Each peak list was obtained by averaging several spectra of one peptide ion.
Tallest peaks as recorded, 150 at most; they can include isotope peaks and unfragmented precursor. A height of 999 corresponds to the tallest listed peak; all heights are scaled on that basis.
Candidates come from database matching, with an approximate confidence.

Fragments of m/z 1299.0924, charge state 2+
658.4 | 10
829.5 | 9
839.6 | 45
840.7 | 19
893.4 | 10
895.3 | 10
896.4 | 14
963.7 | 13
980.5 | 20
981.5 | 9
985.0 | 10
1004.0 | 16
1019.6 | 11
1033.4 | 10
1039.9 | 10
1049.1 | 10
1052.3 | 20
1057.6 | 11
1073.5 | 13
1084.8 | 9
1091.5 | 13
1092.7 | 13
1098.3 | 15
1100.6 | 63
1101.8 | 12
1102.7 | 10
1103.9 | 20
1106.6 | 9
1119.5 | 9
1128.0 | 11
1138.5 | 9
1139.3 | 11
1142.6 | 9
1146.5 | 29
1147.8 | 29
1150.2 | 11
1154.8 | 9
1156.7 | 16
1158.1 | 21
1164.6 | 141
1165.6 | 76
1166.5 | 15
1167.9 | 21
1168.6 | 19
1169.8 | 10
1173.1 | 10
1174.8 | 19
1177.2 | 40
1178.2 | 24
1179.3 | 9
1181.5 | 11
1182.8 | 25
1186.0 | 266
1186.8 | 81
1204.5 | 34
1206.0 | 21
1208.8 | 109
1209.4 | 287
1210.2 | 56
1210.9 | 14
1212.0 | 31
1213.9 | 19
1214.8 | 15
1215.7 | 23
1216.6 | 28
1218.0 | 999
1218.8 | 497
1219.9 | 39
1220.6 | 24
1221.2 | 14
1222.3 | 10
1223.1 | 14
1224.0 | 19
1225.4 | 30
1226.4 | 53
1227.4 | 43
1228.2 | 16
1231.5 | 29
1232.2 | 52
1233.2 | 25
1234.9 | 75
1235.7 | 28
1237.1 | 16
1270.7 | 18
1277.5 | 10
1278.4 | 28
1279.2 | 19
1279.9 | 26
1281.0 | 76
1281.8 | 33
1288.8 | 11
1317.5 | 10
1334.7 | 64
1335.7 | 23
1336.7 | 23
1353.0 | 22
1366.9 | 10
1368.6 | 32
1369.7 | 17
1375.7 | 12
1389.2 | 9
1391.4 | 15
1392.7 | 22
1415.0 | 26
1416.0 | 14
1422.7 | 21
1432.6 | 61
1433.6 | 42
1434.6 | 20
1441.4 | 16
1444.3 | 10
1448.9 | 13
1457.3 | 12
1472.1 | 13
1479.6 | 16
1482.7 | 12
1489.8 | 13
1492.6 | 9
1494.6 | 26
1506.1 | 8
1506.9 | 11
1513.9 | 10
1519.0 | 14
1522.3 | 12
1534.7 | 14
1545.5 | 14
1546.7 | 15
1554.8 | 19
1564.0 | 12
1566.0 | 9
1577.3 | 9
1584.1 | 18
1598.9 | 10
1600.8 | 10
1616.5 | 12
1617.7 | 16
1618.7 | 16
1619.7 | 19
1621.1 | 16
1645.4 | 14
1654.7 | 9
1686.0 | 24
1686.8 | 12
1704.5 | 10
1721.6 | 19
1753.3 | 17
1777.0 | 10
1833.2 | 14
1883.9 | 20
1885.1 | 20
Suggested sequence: (+42.01)-M(+15.99)ISRS(+79.97)YTN(+0.98)LLDLASGNFPVM(+15.99)GR - 0.90
Elemental formula: C108H174N29O39PS2 | Monoisotopic mass: 2596.1703 Da | Source protein: Probable alpha,alpha-trehalose-phosphate synthase [UDP-forming] 7 (TPS7, Q9LMI0) | Residues: 1-22 | Order not shown by the fragments: I2-L9, L10-D11, L12-A13, S14-R22
Matched peaks: 980.5 = y9 | 981.5 = y9 iso1 | 1146.5 = y11-H2O | 1164.6 = y11 | 1165.6 = y11 iso1 | 1204.5 = y21++ | 1220.6 = b10-H3PO4 | 1392.7 = y13

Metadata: Derived from Arabidopsis thaliana. Fragmentation used: CID. Expect fragment mass errors of up to 0.5 m/z.